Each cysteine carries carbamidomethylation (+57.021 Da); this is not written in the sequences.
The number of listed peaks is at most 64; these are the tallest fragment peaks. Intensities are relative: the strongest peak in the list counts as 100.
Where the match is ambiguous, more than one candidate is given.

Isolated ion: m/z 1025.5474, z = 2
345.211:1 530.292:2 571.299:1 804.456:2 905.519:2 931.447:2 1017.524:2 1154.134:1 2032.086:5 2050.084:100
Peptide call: VGAFTKTVTITSNAEGQPTK
Match confidence: fairly high, 90%
Next best: none found
Modifications: none
Chemical formula: C89H148N24O31
Theoretical neutral mass: 2049.0742 Da
Precursor error: +2.9 ppm
Share of listed intensity explained: 92%
Backbone bonds with an ion: 5 of 19
Species: Flavobacterium johnsoniae
Neutral mass: 2049.080 Da
Residues whose order the peaks leave open: V1-V8, I10-T11, S12-E15, G16-Q17, P18-K20
Annotated peaks:
  345.211 y3
  530.292 y5
  804.456 b8
  905.519 b9
  931.447 y9
  2050.084 precursor

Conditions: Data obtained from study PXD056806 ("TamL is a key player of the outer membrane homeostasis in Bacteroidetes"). Species sampled: Flavobacterium johnsoniae. Sample details: medium: CYE medium. Protease used: trypsin. The spectra were recorded on timsTOF Pro.